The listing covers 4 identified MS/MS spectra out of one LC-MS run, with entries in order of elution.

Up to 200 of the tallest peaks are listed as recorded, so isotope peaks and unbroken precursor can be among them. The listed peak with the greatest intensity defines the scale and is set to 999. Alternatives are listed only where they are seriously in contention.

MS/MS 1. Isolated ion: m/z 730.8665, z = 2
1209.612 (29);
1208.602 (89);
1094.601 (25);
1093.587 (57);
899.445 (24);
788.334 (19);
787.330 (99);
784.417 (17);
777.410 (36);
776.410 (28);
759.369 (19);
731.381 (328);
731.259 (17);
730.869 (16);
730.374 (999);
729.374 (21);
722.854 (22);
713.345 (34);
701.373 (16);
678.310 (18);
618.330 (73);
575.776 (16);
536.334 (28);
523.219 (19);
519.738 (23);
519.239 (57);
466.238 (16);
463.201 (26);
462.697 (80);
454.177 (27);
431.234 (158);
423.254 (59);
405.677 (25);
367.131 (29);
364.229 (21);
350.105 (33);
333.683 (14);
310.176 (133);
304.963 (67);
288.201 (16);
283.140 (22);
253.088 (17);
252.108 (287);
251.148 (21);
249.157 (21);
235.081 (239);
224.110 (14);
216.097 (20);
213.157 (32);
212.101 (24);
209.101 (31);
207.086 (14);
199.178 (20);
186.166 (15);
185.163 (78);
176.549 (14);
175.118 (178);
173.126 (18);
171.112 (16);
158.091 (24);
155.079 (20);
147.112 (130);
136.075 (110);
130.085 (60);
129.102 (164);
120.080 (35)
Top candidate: NHDSGYLHLLYK via the M+1 peak (99%)
Annotation: 147.112 y(1), 310.176 y(2), 423.254 y(3), 536.334 y(4), 1093.587 y(9), 1208.602 y(10), 252.108 b(2), 367.131 b(3), 787.330 b(7), 462.697 b(8)^2+, 519.239 b(9)^2+, 575.776 b(10)^2+, 129.102 y(1)-18, 130.085 y(1)-17, 235.081 b(2)-17, 350.105 b(3)-17, 454.177 b(8)-17^2+, 224.110 a(2), 251.148 int. LH, 253.088 int. HD, 364.229 int. LHL, 136.075 imm. Y, 463.201 b(8)^2+ M+1, 519.738 b(9)^2+ M+1, 788.334 b(7) M+1, 1209.612 y(10) M+1

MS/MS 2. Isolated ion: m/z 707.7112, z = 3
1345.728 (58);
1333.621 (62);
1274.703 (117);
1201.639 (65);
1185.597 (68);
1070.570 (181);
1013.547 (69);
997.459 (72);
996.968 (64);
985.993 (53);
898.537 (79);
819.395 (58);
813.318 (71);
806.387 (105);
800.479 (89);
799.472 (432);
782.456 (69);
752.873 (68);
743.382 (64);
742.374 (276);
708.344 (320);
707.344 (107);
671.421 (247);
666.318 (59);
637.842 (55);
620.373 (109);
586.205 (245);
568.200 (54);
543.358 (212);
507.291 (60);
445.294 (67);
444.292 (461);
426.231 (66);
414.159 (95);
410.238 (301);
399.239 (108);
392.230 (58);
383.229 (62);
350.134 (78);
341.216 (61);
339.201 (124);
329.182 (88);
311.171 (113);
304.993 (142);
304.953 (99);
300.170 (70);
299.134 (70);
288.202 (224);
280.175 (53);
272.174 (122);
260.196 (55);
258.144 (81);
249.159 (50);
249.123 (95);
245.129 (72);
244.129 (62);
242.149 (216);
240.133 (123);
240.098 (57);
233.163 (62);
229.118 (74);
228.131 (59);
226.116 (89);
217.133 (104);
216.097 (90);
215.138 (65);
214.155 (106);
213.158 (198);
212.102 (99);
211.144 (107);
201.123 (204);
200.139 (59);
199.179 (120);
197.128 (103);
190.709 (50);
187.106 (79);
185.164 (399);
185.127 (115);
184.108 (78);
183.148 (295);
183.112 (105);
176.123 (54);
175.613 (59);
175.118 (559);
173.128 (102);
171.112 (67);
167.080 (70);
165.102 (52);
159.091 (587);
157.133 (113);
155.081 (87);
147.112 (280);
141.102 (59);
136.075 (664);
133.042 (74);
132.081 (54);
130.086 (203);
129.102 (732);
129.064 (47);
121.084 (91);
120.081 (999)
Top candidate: QLSVPIPGGSN(+0.98)GDVQQVGVIR (90%)
Annotation: 175.118 y(1), 288.202 y(2), 444.292 y(4), 543.358 y(5), 671.421 y(6), 799.472 y(7), 898.537 y(8), 507.291 y(9)^2+, 1185.597 y(11), 742.374 y(15)^2+, 242.149 b(2), 329.182 b(3), 782.456 y(7)-17, 311.171 b(3)-18, 410.238 b(4)-18, 620.373 b(6)-18, 214.155 a(2), 212.102 int. PGG, 299.134 int. PGGS, 414.159 int. PGGSN(+0.98), 176.123 y(1) M+1, 445.294 y(4) M+1, 800.479 y(7) M+1

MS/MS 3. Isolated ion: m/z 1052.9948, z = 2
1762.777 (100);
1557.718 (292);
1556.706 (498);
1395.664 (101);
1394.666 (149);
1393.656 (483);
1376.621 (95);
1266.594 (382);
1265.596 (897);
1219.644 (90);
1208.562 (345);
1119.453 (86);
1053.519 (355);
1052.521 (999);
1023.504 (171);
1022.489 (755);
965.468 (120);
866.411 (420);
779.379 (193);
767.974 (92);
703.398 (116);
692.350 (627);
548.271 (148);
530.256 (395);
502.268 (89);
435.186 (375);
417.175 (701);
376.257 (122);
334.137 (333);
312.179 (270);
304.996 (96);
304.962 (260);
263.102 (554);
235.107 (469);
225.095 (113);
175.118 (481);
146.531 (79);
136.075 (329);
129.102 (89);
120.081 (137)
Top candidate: DFATLYQGWGVSSPGPEHR via the M+1 peak (99%)
Annotation: 175.118 y(1), 312.179 y(2), 692.350 y(6), 779.379 y(7), 866.411 y(8), 965.468 y(9), 1022.489 y(10), 1208.562 y(11), 1265.596 y(12), 1393.656 y(13), 1556.706 y(14), 263.102 b(2), 334.137 b(3), 435.186 b(4), 548.271 b(5), 1376.621 y(13)-17, 417.175 b(4)-18, 530.256 b(5)-18, 235.107 a(2), 120.081 imm. F, 136.075 imm. Y, 1266.594 y(12) M+1, 1394.666 y(13) M+1, 1395.664 y(13) M+2, 1557.718 y(14) M+1

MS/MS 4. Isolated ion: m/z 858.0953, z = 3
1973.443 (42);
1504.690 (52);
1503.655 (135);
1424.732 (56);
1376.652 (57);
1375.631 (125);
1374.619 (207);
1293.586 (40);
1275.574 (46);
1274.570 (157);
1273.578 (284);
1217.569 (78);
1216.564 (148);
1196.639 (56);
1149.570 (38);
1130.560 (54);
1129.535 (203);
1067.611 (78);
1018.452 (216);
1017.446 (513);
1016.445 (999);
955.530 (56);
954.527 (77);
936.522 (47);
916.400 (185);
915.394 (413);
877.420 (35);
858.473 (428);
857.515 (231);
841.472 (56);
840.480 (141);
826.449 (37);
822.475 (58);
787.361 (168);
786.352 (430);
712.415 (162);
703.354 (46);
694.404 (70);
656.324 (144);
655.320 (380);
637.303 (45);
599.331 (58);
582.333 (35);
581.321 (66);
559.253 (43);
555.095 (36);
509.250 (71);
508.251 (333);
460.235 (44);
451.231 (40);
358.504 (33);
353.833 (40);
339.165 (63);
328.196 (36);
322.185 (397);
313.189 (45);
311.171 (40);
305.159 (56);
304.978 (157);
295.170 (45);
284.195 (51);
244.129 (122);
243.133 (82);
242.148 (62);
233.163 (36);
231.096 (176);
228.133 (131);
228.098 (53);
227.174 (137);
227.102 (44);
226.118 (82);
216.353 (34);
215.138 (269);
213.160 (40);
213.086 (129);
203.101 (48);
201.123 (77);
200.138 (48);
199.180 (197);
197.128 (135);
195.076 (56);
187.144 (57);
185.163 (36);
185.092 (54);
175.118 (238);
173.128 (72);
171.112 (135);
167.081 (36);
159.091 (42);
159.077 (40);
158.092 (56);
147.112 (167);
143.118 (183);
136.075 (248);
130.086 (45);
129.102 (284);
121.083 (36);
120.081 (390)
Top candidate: ELDKLLQGGIETGSITEMFGEFR via the M+2 peak (99%)
Annotation: 175.118 y(1), 322.185 y(2), 451.231 y(3), 226.118 y(3)^2+, 508.251 y(4), 655.320 y(5), 786.352 y(6), 915.394 y(7), 1016.445 y(8), 1129.535 y(9), 1216.564 y(10), 1273.578 y(11), 637.303 y(11)^2+, 1374.619 y(12), 1503.655 y(13), 243.133 b(2), 599.331 b(5), 712.415 b(6), 840.480 b(7), 954.527 b(9), 1067.611 b(10), 1196.639 b(11), 158.092 y(1)-17, 305.159 y(2)-17, 581.321 b(5)-18, 694.404 b(6)-18, 822.475 b(7)-18, 936.522 b(9)-18, 1424.732 b(14)-17, 215.138 a(2), 143.118 int. GI-28, 159.077 int. TG, 171.112 int. GI, 173.128 int. SI-28, 199.180 int. LL-28, 201.123 int. SI, 203.101 int. ET-28, 213.086 int. ET-18, 227.174 int. LL, 228.133 int. GGI, 231.096 int. ET, 242.148 int. LQ, 244.129 int. DK, 120.081 imm. F, 121.083 imm. F M+1, 509.250 y(4) M+1, 656.324 y(5) M+1, 787.361 y(6) M+1, 916.400 y(7) M+1, 955.530 b(9) M+1, 1017.446 y(8) M+1, 1018.452 y(8) M+2, 1217.569 y(10) M+1, 1375.631 y(12) M+1

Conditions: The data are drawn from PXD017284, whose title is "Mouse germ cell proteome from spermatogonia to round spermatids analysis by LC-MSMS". Sample species: Mus musculus. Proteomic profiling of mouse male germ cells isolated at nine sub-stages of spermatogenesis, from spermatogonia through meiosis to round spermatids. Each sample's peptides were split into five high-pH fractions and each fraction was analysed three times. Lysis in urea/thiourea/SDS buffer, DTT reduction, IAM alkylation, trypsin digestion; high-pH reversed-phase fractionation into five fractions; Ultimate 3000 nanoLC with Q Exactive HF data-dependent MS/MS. Experimental condition: material: male germ cells; fraction: fraction 3. Digestion of the proteins employed trypsin. Run on Q Exactive HF, fragmented with HCD.